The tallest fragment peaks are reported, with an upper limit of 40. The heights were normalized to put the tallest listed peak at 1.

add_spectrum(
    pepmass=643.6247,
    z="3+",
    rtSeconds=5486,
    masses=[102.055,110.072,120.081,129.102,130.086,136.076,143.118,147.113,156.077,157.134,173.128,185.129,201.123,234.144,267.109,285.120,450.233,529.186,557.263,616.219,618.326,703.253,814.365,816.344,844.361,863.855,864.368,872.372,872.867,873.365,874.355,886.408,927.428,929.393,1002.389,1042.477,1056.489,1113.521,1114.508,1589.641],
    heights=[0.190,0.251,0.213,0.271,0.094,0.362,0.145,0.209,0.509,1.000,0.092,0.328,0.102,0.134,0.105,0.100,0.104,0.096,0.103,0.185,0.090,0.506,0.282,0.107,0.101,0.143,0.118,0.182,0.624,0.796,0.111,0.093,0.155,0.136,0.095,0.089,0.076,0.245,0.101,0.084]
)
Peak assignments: a2+ at 157.134, y8+ at 873.365, y16++ at 872.867, y1+ at 156.077, y6+ at 703.253, b2+ at 185.129, b8+ at 814.365, immonium H at 110.072, b11+ at 1113.521, immonium E at 102.055, y5+ at 616.219, y16-H2O++ at 863.855, y17++ at 929.393, y16-NH3++ at 864.368, y7+ at 816.344, y2-H2O+ at 267.109, b11++ at 557.263, int LS at 201.123, y15++ at 844.361, y2+ at 285.120, y4+ at 529.186, y9+ at 1002.389, int LS-CO at 173.128, b10+ at 1056.489
Call: AIGGDRDEIEGLSSDEEH (high)
Mods: none | Calculated mass: 1927.8395 Da | Mass error: +6.6 ppm | Explained intensity: 72% | From protein: Alpha- and gamma-adaptin-binding protein p34 (AAGAB, Q6PD74) | Residues: 298-315 | Precursor neutral mass: 1927.852 Da | Order taken from the database: G4-E8, D15-E16

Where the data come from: Sample organism: Homo sapiens. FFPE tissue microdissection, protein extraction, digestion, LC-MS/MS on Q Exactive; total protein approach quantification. Recorded for this sample: material: colorectal tissue, microdissected cells (FFPE); clinical group: cancer. The method of fragmentation was HCD.